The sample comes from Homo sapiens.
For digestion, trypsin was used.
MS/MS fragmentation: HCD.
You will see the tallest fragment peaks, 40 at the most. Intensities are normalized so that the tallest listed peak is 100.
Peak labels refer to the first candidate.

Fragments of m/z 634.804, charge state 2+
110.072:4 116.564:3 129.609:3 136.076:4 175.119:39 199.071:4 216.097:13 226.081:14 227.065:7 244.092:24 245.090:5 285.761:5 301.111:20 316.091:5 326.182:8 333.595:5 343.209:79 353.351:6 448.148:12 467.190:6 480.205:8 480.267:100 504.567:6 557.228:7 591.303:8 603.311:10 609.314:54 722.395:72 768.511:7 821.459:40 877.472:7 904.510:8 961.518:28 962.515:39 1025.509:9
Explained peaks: 480.267 -> y4, 343.209 -> y3, 722.395 -> y6, 609.314 -> y5, 821.459 -> y7, 175.119 -> y1, 961.518 -> y9-CH4SO, 244.092 -> b2, 301.111 -> b3, 226.081 -> b2-H2O, 216.097 -> a2, 448.148 -> b4, 1025.509 -> y9, 591.303 -> y5-H2O, 326.182 -> y3-NH3, 227.065 -> b2-NH3, 110.072 -> imm. H
Sequence: NEGM(+15.99)VLEHPAR
P(correct): 99%
Mods: oxidation on M4 | Monoisotopic mass: 1267.5979 Da | Share of listed intensity explained: 79% | Backbone bonds with an ion: 8 of 10 | From protein: Caspase recruitment domain-containing protein 8 (CARD8, Q9Y2G2) | Neutral mass: 1267.593 Da | Order not fixed by the main ion series: N1-E2, P9-A10